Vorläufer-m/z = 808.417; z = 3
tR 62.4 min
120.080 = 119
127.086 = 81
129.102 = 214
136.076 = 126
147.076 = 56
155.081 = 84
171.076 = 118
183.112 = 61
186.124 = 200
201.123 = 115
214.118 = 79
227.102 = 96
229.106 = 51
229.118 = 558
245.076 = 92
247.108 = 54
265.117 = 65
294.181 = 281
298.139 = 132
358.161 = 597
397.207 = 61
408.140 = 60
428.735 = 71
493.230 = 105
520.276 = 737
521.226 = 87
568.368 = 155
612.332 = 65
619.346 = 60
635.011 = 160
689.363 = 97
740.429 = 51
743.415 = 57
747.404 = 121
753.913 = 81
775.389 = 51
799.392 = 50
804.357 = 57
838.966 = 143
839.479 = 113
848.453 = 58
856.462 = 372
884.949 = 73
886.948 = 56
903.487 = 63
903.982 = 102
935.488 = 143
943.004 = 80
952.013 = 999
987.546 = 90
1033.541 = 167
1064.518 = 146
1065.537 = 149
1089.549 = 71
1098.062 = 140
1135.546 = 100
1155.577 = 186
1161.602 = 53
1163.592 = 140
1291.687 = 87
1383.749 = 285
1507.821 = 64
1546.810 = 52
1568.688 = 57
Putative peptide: LDEYPEAVSKKVESTGAVPEFK
Match confidence: 0.99
Close rivals: none found
Modified residues: none | Theoretical neutral mass: 2422.2268 Da | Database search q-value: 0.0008 | From protein: Hydroxysteroid dehydrogenase-like protein 2 (HSDL2, Q6YN16) | Residues: 274-295 | Neutral mass: 2422.229 Da
Ion assignments:
120.080 = 119 immonium F
127.086 = 81 none
129.102 = 214 y1-H2O
136.076 = 126 immonium Y
147.076 = 56 none
155.081 = 84 none
171.076 = 118 none
183.112 = 61 none
186.124 = 200 none
201.123 = 115 a2
214.118 = 79 none
227.102 = 96 internal PE
229.106 = 51 none
229.118 = 558 b2
245.076 = 92 internal DE
247.108 = 54 none
265.117 = 65 none
294.181 = 281 y2
298.139 = 132 internal PEA
358.161 = 597 b3
397.207 = 61 internal PEAV
408.140 = 60 internal DEY
428.735 = 71 none
493.230 = 105 a4
520.276 = 737 y4
521.226 = 87 b4
568.368 = 155 none
612.332 = 65 internal PEAVSK
619.346 = 60 y5
635.011 = 160 none
689.363 = 97 y19³⁺
740.429 = 51 none
743.415 = 57 none
747.404 = 121 y7
753.913 = 81 y14²⁺
775.389 = 51 none
799.392 = 50 none
804.357 = 57 none
838.966 = 143 y16²⁺
839.479 = 113 none
848.453 = 58 y8
856.462 = 372 none
884.949 = 73 none
886.948 = 56 none
903.487 = 63 y17²⁺
903.982 = 102 y17²⁺+i
935.488 = 143 y9
943.004 = 80 y18-H2O²⁺
952.013 = 999 y18²⁺
987.546 = 90 none
1033.541 = 167 y19²⁺
1064.518 = 146 y10
1065.537 = 149 b20²⁺
1089.549 = 71 y20-NH3²⁺
1098.062 = 140 y20²⁺
1135.546 = 100 none
1155.577 = 186 y21²⁺
1161.602 = 53 none
1163.592 = 140 y11
1291.687 = 87 y12
1383.749 = 285 none
1507.821 = 64 none
1546.810 = 52 none
1568.688 = 57 none

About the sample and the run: Material from Homo sapiens was analysed. Experimental condition: extract: HLA-I bound peptides (immunoprecipitation). No digest: the peptides were measured without adding a protease. For these measurements the instrument was Orbitrap Fusion Lumos and fragmentation was done by HCD.